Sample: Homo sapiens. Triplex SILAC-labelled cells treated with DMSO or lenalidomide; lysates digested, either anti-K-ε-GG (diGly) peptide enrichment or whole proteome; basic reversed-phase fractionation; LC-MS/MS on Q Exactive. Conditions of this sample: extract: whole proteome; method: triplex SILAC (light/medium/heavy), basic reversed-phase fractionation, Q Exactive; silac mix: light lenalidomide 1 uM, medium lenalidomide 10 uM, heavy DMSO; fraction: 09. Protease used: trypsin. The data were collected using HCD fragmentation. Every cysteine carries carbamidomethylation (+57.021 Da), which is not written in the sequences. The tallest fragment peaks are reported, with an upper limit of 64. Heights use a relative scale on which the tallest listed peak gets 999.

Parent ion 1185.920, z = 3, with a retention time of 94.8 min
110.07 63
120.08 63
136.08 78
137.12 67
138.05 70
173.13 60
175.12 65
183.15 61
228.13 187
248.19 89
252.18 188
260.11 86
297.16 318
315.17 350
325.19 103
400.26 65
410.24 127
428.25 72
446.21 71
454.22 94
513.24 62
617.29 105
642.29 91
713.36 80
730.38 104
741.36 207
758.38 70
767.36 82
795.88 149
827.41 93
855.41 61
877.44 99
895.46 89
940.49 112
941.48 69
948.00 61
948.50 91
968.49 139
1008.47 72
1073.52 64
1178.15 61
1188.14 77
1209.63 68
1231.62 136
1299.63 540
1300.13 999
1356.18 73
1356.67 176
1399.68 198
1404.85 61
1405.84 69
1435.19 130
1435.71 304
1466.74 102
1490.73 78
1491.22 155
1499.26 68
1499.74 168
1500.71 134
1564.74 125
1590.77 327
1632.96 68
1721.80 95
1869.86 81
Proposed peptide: LNSIMQASLPVQEYLFMPFDQAHKQYETAR (prob. 0.90)
Modifications: none | Calculated mass: 3554.7326 Da | Intensity explained: 69% | From protein: THO complex subunit 5 (THOC5, Q13769) | Residues whose order the peaks leave open: L1-N2, M5-Q6, P10-F16, P18-D20, Q21-H23, Q25-A29
Explained peaks:
- 175.12: y1
- 767.36: y6
- 895.46: y7
- 1231.62: y10
- 1590.77: y13
- 795.88: y13++
- 1721.80: y14
- 1299.63: y21++
- 1356.18: y22++
- 1399.68: y23++
- 1435.19: y24++
- 1564.74: y26++
- 228.13: b2
- 315.17: b3
- 428.25: b4
- 758.38: b7
- 877.44: y7-H2O
- 1490.73: y25-NH3++
- 297.16: b3-H2O
- 410.24: b4-H2O
- 741.36: b7-NH3
- 827.41: b8-H2O
- 940.49: b9-H2O
- 941.48: b9-NH3
- 400.26: a4
- 260.11: int. MQ
- 325.19: int. PVQ
- 446.21: int. NSIM
- 617.29: int. PVQEY
- 730.38: int. PVQEYL
- 110.07: H immonium
- 120.08: F immonium
- 136.08: Y immonium
- 1300.13: y21++ 13C
- 1356.67: y22++ 13C
- 1491.22: y25-NH3++ 13C